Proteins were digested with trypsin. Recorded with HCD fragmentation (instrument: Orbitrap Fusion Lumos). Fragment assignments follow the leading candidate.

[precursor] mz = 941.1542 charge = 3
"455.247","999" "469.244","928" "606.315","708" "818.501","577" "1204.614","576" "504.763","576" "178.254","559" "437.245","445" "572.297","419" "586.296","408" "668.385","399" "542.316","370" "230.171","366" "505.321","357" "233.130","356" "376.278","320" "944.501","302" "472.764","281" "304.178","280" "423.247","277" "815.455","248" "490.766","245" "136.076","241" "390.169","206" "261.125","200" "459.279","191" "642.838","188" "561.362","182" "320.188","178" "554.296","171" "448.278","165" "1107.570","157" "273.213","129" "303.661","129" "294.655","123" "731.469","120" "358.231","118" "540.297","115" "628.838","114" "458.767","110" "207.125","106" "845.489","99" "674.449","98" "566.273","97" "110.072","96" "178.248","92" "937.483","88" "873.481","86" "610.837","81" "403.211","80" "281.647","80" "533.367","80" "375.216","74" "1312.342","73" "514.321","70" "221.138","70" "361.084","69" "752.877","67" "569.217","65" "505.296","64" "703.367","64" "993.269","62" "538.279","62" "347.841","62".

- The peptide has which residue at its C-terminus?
  Lysine, i.e. K.

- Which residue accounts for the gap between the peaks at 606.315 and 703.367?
  Taking the difference yields 97.052, in agreement with proline (P), residue mass 97.053.

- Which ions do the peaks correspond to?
  y1: 376.278
y2: 505.321
y3: 668.385
y4: 815.455
y5: 944.501
y6: 1107.570
y7: 1204.614
b1: 358.231
b2: 459.279
b3: 606.315
b4: 703.367
b6: 937.483
b6++: 469.244
b7++: 504.763
b8++: 586.296
b9++: 642.838
b11++: 752.877
b3-CH4SO: 542.316
b6-CH4SO: 873.481
internal PY-CO: 233.130
internal PY: 261.125
internal PYE: 390.169
internal PPHA: 403.211
internal PPHAY: 566.273
imm(H): 110.072
imm(Y): 136.076
tag ion: 230.171

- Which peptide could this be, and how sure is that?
  (tmt)-QTM(ox)PPHAYLYGLPYEFYEK(tmt) - almost certain, 99%

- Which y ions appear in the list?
  y1, y2, y3, y4, y5, y6 and y7.

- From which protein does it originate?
  Acetate kinase (ackA, B8FRT2), residues 153 to 171.